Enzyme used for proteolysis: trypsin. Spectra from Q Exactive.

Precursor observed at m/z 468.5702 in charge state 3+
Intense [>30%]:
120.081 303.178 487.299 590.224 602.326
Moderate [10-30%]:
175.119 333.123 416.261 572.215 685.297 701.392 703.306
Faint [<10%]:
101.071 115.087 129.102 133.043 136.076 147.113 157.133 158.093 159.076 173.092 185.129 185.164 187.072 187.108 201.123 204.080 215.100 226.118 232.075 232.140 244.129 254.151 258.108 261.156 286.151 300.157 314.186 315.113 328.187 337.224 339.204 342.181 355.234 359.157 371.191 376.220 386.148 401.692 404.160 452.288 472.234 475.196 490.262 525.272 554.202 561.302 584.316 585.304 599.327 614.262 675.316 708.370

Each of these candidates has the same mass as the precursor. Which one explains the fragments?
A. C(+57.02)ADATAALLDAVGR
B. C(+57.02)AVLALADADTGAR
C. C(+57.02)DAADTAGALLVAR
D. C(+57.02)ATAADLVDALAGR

Choice D (C(+57.02)ATAADLVDALAGR). Count the b and y ions that match: 4 for A, 3 for B, 1 for C and 13 for D.

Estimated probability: 99%
Annotation: 133.043 [a1] | 157.133 [internal-AL-CO] | 158.093 [y1-NH3] | 159.076 [internal-AD-CO] | 173.092 [internal-AT] | 175.119 [y1] | 185.129 [internal-AL] | 187.072 [internal-AD] | 204.080 [a2] | 226.118 [internal-ATA-H2O] | 232.075 [b2] | 232.140 [y2] | 244.129 [internal-ATA] | 258.108 [internal-AAD] | 286.151 [y3-NH3] | 300.157 [internal-ADL] | 303.178 [y3] | 315.113 [b3-H2O] | 328.187 [internal-DLV] | 333.123 [b3] | 359.157 [internal-TAAD] | 371.191 [internal-AADL] | 386.148 [b4-H2O] | 404.160 [b4] | 416.261 [y4] | 475.196 [b5] | 487.299 [y5] | 572.215 [b6-H2O] | 584.316 [y6-H2O] | 585.304 [y6-NH3] | 590.224 [b6] | 602.326 [y6] | 675.316 [a7] | 685.297 [b7-H2O] | 701.392 [y7] | 703.306 [b7]